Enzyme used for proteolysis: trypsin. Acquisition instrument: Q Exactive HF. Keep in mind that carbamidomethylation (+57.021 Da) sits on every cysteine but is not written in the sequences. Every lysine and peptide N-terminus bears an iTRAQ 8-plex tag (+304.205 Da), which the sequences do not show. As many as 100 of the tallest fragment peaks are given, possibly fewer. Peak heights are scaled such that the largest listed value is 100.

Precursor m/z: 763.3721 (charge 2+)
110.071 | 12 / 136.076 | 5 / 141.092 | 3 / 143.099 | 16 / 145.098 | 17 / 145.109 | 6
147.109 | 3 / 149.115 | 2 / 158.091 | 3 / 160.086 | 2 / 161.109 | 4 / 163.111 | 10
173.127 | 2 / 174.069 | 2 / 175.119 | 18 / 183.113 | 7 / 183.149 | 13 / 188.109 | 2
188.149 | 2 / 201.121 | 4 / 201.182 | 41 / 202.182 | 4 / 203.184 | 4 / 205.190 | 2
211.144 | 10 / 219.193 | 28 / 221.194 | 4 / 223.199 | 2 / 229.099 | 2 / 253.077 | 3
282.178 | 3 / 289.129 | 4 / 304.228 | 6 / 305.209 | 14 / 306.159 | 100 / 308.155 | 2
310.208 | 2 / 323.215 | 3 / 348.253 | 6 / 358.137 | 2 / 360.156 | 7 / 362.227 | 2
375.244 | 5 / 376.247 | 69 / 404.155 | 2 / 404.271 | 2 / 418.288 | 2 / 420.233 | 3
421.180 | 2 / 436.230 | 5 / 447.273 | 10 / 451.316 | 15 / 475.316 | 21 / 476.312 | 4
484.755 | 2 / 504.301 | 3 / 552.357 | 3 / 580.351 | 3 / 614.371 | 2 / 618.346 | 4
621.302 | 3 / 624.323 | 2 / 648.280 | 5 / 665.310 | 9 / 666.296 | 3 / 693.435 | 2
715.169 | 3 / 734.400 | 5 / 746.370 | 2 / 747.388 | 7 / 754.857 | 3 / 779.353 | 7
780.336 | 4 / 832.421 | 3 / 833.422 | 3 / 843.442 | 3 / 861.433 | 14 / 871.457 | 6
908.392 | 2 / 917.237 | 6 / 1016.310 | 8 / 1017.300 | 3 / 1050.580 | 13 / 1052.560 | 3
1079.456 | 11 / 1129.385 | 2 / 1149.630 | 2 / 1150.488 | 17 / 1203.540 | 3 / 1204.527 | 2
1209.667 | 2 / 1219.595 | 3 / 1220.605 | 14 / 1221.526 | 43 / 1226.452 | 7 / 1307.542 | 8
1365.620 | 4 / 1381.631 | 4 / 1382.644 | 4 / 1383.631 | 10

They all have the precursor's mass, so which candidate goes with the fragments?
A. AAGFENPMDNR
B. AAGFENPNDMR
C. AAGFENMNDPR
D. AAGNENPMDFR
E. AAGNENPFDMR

Option E. The b and y ions that match come to 5 for A, 8 for B, 5 for C, 11 for D and 14 for E.

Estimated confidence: 99%
Matched peaks: 158.091 y1-NH3 | 175.119 y1 | 289.129 y2-NH3 | 305.209 whole tag | 306.159 y2 | 348.253 a1 | 358.137 int. NEN | 360.156 int. PFD | 376.247 b1 | 404.155 y3-NH3 | 421.180 y3 | 476.312 a3 | 504.301 b3 | 618.346 b4 | 648.280 y5-NH3 | 665.310 y5 | 747.388 b5 | 754.857 p-NH3^2 | 779.353 y6 | 843.442 b6-H2O | 861.433 b6 | 908.392 y7 | 1079.456 y9 | 1150.488 y10 | 1203.540 b9-NH3 | 1220.605 b9